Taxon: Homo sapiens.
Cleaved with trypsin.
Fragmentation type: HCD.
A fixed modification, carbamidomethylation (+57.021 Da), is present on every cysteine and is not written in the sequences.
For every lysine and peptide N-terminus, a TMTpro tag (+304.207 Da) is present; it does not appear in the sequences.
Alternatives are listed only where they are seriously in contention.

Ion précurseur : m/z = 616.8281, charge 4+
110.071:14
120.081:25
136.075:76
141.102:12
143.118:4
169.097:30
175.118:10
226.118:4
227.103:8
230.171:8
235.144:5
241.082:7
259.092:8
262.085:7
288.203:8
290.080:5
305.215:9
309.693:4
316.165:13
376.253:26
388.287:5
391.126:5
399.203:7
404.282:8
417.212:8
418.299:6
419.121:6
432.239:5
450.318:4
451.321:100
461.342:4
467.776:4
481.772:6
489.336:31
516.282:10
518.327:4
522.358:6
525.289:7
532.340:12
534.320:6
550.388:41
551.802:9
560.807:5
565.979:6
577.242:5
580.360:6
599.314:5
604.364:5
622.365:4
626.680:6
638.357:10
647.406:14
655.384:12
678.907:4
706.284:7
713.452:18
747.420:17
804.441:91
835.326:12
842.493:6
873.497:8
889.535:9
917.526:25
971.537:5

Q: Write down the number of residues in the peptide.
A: 16 residues long.

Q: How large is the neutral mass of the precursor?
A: Evaluating 4 × (m/z − 1.00728) gives 2463.283 Da.

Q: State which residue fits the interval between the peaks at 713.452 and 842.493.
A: The gap equals 129.041 and corresponds to glutamate (E), which has a residue mass of 129.043.

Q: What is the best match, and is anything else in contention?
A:
- AIEEGIPAFTCEEYVK [99%]

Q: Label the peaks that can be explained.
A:
mz,ion
451.321,y1
804.441,b5
136.075,imm Y
550.388,y2
489.336,b2
169.097,PA internal
376.253,b1
120.081,imm F
917.526,b6
713.452,y3
747.420,b4
316.165,PAF internal
141.102,PA-CO internal
305.215,whole tag
889.535,a6
417.212,PAFT internal
259.092,EE internal
241.082,EE-H2O internal
706.284,PAFTCE internal
262.085,TC internal
842.493,y4
419.121,CEE internal
391.126,TCE internal
577.242,PAFTC internal
290.080,CE internal
971.537,y5
461.342,a2

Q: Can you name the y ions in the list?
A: y1, y2, y3, y4 and y5.

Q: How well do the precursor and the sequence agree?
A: That is an error of -0.8 ppm, since the calculated m/z is 616.8286.